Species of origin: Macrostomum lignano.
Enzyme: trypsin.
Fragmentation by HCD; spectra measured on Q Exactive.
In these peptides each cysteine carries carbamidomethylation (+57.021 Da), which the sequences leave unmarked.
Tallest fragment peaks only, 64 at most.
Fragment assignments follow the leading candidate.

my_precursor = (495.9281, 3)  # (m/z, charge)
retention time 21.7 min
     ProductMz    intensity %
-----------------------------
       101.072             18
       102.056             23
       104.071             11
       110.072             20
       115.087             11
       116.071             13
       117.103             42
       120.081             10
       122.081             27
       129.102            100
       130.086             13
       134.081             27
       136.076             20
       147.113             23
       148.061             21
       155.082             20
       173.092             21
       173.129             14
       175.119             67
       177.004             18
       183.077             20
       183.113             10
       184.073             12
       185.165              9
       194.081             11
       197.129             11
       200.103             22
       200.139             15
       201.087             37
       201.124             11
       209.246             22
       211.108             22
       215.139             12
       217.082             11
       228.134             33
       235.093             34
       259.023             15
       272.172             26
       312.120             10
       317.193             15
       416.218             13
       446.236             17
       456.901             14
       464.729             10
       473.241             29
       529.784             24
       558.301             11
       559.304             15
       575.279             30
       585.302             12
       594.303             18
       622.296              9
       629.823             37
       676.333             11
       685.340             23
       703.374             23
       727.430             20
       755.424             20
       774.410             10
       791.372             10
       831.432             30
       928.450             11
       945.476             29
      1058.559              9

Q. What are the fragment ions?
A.
* 175.119 = y(1)
* 317.193 = y(3)
* 446.236 = y(4)
* 575.279 = y(5)
* 703.374 = y(6)
* 774.410 = y(7)
* 831.432 = y(8)
* 416.218 = y(8)^2+
* 945.476 = y(9)
* 473.241 = y(9)^2+
* 1058.559 = y(10)
* 529.784 = y(10)^2+
* 594.303 = y(11)^2+
* 629.823 = y(12)^2+
* 228.134 = b(2)
* 928.450 = y(9)-17
* 464.729 = y(9)-17^2+
* 685.340 = y(13)-17^2+
* 211.108 = b(2)-17
* 200.139 = a(2)
* 101.072 = immonium Q
* 102.056 = immonium E

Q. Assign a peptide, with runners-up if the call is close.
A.
  VQAELNGAKEEAAR (confident, 99%)

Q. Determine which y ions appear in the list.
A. y1, y3, y4, y5, y6, y7, y8, y9, y10, y11 and y12.

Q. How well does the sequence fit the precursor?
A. With a calculated m/z of 495.9267, the error comes to +2.8 ppm.

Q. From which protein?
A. Uncharacterized protein (BOX15_Mlig032047g1, A0A267GWA8), residues 867 to 880; the same sequence is also encoded elsewhere (other genes: 1).